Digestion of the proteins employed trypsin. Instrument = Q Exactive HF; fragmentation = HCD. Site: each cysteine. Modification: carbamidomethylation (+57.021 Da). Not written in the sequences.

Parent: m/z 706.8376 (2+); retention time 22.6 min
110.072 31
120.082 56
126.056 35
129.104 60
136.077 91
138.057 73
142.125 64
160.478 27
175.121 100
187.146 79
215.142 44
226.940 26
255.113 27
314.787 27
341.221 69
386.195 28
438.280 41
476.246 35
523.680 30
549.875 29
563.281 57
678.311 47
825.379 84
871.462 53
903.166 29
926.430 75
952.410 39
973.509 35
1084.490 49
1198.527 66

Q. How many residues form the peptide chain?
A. The peptide is 13 residues long.

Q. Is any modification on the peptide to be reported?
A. No modifications to list.

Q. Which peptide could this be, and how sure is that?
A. LTNGTTFDSSVDR (99%)

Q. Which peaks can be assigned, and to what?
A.
imm. F 120.082
y1 175.121
a2 187.146
b2 215.142
y4 476.246
y5 563.281
y6 678.311
y7 825.379
y8 926.430
y10 1084.490
y11 1198.527

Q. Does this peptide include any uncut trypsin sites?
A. No missed cleavages.

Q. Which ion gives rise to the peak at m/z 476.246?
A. Ion: y4. m/z: 476.246. Corresponds to the last 4 residues (SVDR), charge 1+.

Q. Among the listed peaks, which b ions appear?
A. b2.

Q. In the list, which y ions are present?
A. y1, y4, y5, y6, y7, y8, y10 and y11.